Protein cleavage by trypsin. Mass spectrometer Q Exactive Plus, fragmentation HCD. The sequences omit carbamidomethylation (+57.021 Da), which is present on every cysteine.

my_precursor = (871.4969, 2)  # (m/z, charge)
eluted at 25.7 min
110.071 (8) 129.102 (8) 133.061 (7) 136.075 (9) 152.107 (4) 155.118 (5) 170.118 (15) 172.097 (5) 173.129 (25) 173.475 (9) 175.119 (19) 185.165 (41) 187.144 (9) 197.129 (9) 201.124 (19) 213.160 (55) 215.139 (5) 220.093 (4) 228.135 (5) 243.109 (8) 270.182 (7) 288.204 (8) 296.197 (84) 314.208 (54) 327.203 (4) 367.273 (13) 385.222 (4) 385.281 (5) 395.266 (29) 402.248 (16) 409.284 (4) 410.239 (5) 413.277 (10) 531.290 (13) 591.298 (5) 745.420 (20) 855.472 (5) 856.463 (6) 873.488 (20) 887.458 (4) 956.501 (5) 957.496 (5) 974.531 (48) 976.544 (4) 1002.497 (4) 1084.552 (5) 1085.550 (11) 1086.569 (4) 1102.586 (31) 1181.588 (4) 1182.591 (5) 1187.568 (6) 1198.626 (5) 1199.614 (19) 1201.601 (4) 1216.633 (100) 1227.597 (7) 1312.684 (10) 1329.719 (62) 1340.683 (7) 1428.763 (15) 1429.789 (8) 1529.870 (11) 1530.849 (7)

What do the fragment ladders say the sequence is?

The precursor is at m/z 871.4969, its charge is 2+, and its neutral mass is 1740.979 Da.

With water plus a proton (19.018) as the starting point, the y ladder from the C-terminus reads:
y1 175.119: +156.101 = R
y2 288.204: +113.085 = L/I
y3 402.248: +114.044 = N
y4 531.290: +129.042 = E
y 745.420: +214.130 = a gap consistent with L/I + T
y 873.488: +128.068 = Q
y 974.531: +101.043 = T
y 1102.586: +128.055 = Q
y 1216.633: +114.047 = N
y 1329.719: +113.086 = L/I
From the last y ion to the intact peptide (MH+): 412.27 = a gap, not read here

We read the b series from the N-terminus, starting from a proton (1.007):
b2 213.160: +212.153 = a gap consistent with L/I + V
b3 314.208: +101.048 = T
b4 413.277: +99.069 = V

Reading, N- to C-terminus: [gap 212.153]TVLNQTQ[gap 214.130]ENLR (unresolved stretches are given as masses). L is written for L/I.

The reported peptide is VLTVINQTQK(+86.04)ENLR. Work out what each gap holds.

VL accounts for the 212.153 gap (calc. 212.152).
K(+86.04) accounts for the 214.130 gap (calc. 214.132).
The whole peptide comes to 1740.973 Da, against 1740.979 measured.

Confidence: probable
Marked peaks: y(9) at 1216.633 | b(3)-H2O at 296.197 | y(10) at 1329.719 | b(2) at 213.160 | b(3) at 314.208 | y(7) at 974.531 | a(2) at 185.165 | y(8) at 1102.586 | b(4)-H2O at 395.266 | internal TV-CO at 173.129 | y(6) at 873.488 | y(5) at 745.420 | y(1) at 175.119 | internal TV at 201.124 | y(9)-NH3 at 1199.614 | y(3) at 402.248 | y(4) at 531.290 | y(8)-NH3 at 1085.550 | b(4) at 413.277 | y(10)-NH3 at 1312.684 | internal LT-H2O at 197.129 | internal LT-CO at 187.144 | y(2) at 288.204 | internal NQ at 243.109 | y(6)-NH3 at 856.463 | internal IN at 228.135 | internal LT at 215.139 | y(9)-H2O at 1198.626 | a(4) at 385.281 | y(7)-NH3 at 957.496 | y(6)-H2O at 855.472 | y(3)-NH3 at 385.222 | internal VIN at 327.203